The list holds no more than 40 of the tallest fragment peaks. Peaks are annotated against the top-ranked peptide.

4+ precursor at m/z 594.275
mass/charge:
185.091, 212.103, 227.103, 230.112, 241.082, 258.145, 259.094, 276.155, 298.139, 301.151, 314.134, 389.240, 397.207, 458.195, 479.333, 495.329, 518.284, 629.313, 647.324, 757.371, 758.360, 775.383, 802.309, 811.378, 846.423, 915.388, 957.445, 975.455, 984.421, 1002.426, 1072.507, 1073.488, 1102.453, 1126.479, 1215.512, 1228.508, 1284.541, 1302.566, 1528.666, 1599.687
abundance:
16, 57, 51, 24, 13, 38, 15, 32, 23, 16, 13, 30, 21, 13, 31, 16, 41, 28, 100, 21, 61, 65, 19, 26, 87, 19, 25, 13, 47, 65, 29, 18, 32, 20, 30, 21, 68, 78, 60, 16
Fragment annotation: 276.16 -> y2 +EK, 389.24 -> y3 +I, 518.28 -> y4 +E, 647.32 -> y5 +E, 775.38 -> y6 +Q, 846.42 -> y7 +A, 975.46 -> y8 +E, 1072.51 -> y9 +P, 230.11 -> b3 +GTA, 301.15 -> b4 +A, 1102.45 -> b11, 1302.57 -> b13 +LS, 1528.67 -> b15 +PE, 1599.69 -> b16 +A, 258.15 -> y2-H2O, 629.31 -> y5-H2O, 757.37 -> y6-H2O, 758.36 -> y6-NH3, 957.45 -> y8-H2O, 212.10 -> b3-H2O, 1284.54 -> b13-H2O, 984.42 -> b19-H2O++, 185.09 -> SP internal, 227.10 -> PE internal, 241.08 -> EE-H2O internal, 259.09 -> EE internal, 298.14 -> PEA internal, 314.13 -> SPE internal
Sequences that fit:
* GTAAPAHDDHELSPEAQEEIEK, probability 0.99
Modifications: none | Formula: C99H152N28O40 | Monoisotopic mass: 2373.0721 Da | Share of listed intensity explained: 79% | Bonds covered: 11 of 21 | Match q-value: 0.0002 | Source protein: BAR domain-containing protein (SMACR_12585, A0A8S9A0N5) | Protein positions: 226-247 | Neutral mass: 2373.071 Da | Peptide ends: one end was not made by the enzyme | Residues the ladder does not order: G1-A3, P5-E11, L12-S13, E21-K22

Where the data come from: Organism(s): Sordaria macrospora. Experimental condition: strain: R19027 (wild type); genotype: wild type; genome: PRJNA391581; material: mycelium; time: 7 days; medium: BMM liquid medium; method: trypsin digestion, pH 8. Peptides were produced with trypsin as the protease.